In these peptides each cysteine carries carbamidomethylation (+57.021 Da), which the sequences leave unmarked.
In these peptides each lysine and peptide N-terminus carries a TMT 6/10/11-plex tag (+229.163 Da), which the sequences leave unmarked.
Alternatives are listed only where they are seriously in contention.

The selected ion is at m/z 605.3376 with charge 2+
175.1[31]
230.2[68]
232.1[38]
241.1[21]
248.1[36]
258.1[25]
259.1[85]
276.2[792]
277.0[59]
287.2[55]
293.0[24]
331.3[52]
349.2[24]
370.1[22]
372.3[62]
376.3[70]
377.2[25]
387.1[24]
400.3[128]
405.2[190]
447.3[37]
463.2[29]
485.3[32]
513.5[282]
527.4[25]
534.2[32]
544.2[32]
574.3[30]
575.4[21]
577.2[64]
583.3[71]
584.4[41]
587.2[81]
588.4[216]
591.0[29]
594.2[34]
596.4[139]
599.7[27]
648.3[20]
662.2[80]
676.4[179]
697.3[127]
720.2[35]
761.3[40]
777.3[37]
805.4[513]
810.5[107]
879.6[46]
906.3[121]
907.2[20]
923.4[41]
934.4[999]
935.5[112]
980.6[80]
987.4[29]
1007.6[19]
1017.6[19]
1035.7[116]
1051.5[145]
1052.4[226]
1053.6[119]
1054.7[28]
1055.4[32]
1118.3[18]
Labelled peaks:
175.1: y1
258.1: y2-H2O
259.1: a1 or y2-NH3
276.2: y2
287.2: b1
349.2: y5^2
372.3: a2
387.1: y3-H2O
400.3: b2
405.2: y3
485.3: a3
513.5: b3
534.2: y4
596.4: p-H2O^2
676.4: b4
697.3: y5
805.4: b5
810.5: y6
934.4: b6
935.5: b6 iso1
1017.6: b7-H2O
1035.7: b7
Best hit: GLIYEETR, 99%
Elemental formula: C51[13C]4H89N12[15N]O17
Calculated monoisotopic mass: 1208.6604 Da
Mass error: +0.2 ppm
Intensity explained: 64%
Bonds covered: 7 of 7
Precursor neutral mass: 1208.661 Da

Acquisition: Source organism: Homo sapiens. The sample: material: cells (streptavidin-enriched proximity-labeled proteins); genotype: doxycycline-inducible AT1R-APEX overexpression; extract: biotin-streptavidin enrichment; method: TMT multiplexed labeling, Orbitrap. The digestion used trypsin. The fragments were produced by CID. The fragment scans are low resolution (about ±0.5 m/z).